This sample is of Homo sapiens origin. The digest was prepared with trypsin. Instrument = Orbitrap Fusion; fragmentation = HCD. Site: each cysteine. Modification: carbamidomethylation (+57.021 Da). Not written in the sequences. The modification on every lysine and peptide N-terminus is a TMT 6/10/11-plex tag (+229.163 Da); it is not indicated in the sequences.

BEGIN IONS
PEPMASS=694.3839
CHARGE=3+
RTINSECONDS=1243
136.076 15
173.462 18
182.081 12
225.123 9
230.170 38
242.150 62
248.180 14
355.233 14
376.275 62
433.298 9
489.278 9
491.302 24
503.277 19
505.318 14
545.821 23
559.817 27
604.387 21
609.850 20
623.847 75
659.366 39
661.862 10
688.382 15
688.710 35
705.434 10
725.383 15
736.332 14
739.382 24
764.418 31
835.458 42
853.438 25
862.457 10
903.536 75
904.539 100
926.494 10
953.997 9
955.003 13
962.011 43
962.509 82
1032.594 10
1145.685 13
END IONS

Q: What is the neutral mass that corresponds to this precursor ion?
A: In daltons, 2080.130, from (m/z − 1.00728) × 3.

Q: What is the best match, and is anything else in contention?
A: EKECLQACLDK, 99%

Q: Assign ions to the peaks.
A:
ion	m/z
intact tag	230.170
y1	376.275
y2	491.302
b4++	503.277
b5++	559.817
y3	604.387
b6++	623.847
b7++	659.366
precursor-H2O+++	688.382
precursor-NH3+++	688.710
b8++	739.382
y4	764.418
y5	835.458
b10++	853.438

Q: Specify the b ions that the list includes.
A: b4, b5, b6, b7, b8 and b10.

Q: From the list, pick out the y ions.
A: y1, y2, y3, y4 and y5.

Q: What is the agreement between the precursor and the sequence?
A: The m/z calculates to 694.3828, so the error is +1.6 ppm.